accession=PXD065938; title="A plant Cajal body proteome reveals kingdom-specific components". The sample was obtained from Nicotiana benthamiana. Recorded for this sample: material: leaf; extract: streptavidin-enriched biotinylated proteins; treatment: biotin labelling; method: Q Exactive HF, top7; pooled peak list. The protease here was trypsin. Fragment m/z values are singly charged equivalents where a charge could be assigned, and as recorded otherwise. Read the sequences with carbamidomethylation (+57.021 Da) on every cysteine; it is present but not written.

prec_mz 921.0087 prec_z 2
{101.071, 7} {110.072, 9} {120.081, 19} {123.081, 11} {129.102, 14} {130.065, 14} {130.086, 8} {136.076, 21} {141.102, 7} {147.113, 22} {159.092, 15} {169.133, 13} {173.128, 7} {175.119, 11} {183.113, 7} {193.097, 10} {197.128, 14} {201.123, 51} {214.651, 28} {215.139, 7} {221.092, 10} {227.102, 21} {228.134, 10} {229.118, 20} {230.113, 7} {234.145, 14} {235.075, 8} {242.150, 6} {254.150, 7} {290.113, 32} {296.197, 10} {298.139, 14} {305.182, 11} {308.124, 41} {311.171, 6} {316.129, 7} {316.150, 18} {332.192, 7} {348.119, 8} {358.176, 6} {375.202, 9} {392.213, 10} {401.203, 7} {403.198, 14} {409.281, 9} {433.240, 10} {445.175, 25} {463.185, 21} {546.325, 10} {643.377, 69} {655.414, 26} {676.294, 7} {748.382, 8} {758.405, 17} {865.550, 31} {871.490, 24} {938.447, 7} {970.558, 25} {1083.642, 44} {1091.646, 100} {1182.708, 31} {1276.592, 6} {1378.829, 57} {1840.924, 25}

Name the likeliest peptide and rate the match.
LDSM(+15.99)PVVLVLDPITGQK
Confidence: confident
Runners-up: n/a

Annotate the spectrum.
imm Q 101.071, y1-H2O 129.102, y1-NH3 130.086, y1 147.113, internal-PV-CO 169.133, internal-PV 197.128, a2 201.123, internal-IT 215.139, b2 229.118, internal-SM(+15.99) 235.075, internal-PVV 296.197, b3-H2O 298.139, b3 316.150, y3 332.192, internal-PVVL 409.281, y4 433.240, b4-H2O 445.175, b4 463.185, y5 546.325, y6 643.377, y7 758.405, y8 871.490, y9 970.558, y10 1083.642, y11 1182.708, y13 1378.829

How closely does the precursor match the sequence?
Using the theoretical m/z of 921.0081, one obtains an error of +0.7 ppm.

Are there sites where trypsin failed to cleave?
Zero missed sites.

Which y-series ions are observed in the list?
y1, y3, y4, y5, y6, y7, y8, y9, y10, y11 and y13.

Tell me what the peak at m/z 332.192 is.
For m/z 332.192, the assignment is y3: the last 3 residues (GQK), charge 1+.